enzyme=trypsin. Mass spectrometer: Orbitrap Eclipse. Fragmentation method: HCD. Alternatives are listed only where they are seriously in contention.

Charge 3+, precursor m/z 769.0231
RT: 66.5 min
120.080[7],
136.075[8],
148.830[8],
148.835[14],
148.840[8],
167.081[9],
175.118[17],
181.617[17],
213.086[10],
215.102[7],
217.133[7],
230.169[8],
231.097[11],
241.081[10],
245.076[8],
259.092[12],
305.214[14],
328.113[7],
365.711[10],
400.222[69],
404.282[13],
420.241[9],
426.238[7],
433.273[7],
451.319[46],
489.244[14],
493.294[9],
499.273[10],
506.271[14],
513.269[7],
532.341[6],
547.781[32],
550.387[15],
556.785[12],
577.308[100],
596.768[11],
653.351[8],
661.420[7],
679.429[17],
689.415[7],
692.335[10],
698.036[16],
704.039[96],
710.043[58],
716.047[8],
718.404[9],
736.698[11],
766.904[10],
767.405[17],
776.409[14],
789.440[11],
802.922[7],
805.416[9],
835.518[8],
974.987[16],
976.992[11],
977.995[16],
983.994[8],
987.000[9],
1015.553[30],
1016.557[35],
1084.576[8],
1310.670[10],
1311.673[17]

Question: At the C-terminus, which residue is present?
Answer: Arginine, i.e. R.

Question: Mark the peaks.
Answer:
ion	m/z
y1	175.118
y4	506.271
y5	577.308
y6	692.335
y7	805.416
y9	1015.553
b1	420.241
b4^2	365.711
y4-NH3	489.244
y9-H2O^2	499.273
y10-H3PO4	1084.576
y12-H3PO4	1310.670
b5-H3PO4^2	400.222
b7-H3PO4^2	513.269
b8-H3PO4^2	596.768
imm. F	120.080
whole tag	305.214
y9 iso1	1016.557

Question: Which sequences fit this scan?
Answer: [+304.2071]-DRPGS[+79.9663]PES[+79.9663]PLLDAPFSR
Chance of being right: 99%
Close rivals: nothing close

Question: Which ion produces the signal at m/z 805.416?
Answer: The peak at m/z 805.416 is assigned to y7, which represents the last 7 residues (LDAPFSR), charge 1+.

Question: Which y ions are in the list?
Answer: y1, y4, y5, y6, y7 and y9.